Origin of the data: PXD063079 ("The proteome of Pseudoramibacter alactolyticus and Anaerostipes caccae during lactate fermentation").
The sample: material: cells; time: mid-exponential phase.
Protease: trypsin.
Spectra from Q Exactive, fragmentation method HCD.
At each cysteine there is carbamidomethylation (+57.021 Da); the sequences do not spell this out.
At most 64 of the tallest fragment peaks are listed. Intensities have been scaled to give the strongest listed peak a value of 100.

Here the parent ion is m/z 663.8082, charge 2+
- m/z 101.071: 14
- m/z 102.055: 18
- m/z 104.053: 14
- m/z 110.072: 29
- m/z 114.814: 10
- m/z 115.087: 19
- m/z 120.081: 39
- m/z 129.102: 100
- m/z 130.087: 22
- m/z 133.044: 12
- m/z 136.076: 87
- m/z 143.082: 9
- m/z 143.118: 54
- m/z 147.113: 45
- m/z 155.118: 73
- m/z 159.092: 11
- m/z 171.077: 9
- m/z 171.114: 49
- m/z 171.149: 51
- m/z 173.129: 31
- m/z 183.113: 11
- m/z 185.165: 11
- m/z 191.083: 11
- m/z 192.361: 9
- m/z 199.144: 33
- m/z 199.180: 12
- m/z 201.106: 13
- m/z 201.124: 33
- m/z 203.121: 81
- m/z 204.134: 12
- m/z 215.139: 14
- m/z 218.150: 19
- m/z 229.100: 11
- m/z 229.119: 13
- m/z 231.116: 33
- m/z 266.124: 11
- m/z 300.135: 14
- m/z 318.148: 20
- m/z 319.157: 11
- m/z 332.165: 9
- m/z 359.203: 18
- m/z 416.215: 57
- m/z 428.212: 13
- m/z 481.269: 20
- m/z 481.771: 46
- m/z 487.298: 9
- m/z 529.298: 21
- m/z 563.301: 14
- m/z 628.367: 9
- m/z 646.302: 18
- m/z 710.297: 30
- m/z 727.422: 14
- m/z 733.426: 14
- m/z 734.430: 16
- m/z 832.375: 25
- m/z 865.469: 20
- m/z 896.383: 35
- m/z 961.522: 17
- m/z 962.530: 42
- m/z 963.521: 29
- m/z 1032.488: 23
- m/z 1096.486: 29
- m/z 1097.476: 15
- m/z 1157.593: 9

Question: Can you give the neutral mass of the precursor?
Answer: 1325.602 Da; that is (m/z − 1.00728) times 2.

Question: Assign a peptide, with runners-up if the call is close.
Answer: VMSLWTM[+15.9949]DEAK (confidence 0.99)

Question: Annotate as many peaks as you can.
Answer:
147.11  y1
218.15  y2
710.30  y6
896.38  y7
1096.49  y9
231.12  b2
318.15  b3
129.10  y1-H2O
130.09  y1-NH3
201.12  y2-NH3
646.30  y6-CH4SO
300.14  b3-H2O
203.12  a2
332.17  internal-MSL
102.06  imm. E
104.05  imm. M
159.09  imm. W